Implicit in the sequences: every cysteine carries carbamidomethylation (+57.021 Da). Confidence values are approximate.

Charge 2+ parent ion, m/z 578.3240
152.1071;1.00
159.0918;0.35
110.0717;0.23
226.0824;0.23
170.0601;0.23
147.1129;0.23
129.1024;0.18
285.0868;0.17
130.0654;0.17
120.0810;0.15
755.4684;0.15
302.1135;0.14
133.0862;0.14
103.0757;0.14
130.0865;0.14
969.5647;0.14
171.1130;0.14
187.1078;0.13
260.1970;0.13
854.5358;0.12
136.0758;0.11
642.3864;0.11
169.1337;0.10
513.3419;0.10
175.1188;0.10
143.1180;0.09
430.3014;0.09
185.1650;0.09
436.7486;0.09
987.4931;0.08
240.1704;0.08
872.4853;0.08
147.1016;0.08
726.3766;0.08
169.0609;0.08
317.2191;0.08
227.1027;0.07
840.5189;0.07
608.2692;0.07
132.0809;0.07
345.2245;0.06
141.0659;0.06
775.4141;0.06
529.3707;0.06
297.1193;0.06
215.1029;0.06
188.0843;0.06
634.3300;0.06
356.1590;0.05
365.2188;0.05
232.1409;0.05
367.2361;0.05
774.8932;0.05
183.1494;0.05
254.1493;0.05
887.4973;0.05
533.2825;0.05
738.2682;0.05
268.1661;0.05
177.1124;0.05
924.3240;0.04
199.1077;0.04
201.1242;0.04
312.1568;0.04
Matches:
- WDVIEK[Crotonyl]GLK | very strong, 99%
Modified residues: crotonylation on K6
Theoretical neutral mass: 1154.6336 Da
Mass error: -0.1 ppm
Stretches of unproven order: none
Interpreted peaks: 129.1024 y1-H2O+, 130.0865 y1-NH3+, 147.1129 y1+, 159.0918 Imm-W, 260.1970 y2+, 302.1135 b2+, 317.2191 y3+, 367.2361 int. K[Crotonyl]GL, 513.3419 y4+, 642.3864 y5+, 755.4684 y6+, 854.5358 y7+, 969.5647 y8+

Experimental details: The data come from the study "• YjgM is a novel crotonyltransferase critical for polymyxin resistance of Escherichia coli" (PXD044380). The biological source of the sample is Escherichia coli. The digest was prepared with trypsin. Instrument: Q Exactive (fragmentation by HCD).